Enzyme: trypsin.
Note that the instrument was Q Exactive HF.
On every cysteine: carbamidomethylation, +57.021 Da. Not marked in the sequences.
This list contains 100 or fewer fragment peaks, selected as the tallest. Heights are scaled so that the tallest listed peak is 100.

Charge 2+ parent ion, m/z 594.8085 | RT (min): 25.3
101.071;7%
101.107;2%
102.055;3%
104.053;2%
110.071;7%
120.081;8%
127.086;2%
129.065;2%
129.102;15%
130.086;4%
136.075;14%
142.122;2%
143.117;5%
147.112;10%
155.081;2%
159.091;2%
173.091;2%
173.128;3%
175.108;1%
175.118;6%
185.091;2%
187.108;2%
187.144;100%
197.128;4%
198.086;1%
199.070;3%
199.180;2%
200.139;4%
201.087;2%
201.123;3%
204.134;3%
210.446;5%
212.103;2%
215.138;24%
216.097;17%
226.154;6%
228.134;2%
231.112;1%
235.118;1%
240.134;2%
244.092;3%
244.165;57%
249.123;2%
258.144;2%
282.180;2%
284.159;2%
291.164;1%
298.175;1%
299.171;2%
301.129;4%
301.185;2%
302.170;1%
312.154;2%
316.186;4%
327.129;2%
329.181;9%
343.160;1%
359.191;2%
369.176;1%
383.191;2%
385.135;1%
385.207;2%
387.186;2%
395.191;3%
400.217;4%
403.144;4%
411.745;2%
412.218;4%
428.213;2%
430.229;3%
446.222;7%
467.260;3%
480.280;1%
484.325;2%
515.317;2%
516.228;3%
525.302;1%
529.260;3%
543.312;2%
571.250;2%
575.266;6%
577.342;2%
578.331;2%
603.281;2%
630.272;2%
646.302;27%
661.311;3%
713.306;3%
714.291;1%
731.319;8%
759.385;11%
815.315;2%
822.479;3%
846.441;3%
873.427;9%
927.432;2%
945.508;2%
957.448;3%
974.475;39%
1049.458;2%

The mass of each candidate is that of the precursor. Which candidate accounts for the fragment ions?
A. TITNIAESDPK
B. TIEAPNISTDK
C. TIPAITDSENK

TITNIAESDPK, option A. b and y ions that find a matching peak: 13 for A, 3 for B and 3 for C.

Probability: 0.99
Assignments: imm(K) = 101.11, imm(E) = 102.06, y1-H2O = 129.10, y1-NH3 = 130.09, y1 = 147.11, internal-AE-CO = 173.09, a2 = 187.14, b2-H2O = 197.13, internal-TN-H2O = 198.09, internal-NI-CO = 200.14, internal-AE = 201.09, b2 = 215.14, internal-TN = 216.10, y2-H2O = 226.15, internal-NI = 228.13, y2 = 244.17, b3-H2O = 298.18, internal-NIA = 299.17, b3 = 316.19, internal-ITN = 329.18, y3 = 359.19, internal-TNIA = 400.22, internal-AESD = 403.14, b4-H2O = 412.22, y4-H2O = 428.21, b4 = 430.23, y4 = 446.22, a5 = 515.32, b5-H2O = 525.30, b5 = 543.31, y5 = 575.27, y6 = 646.30, y7 = 759.39, y8 = 873.43, b9-H2O = 927.43, y9-NH3 = 957.45, y9 = 974.48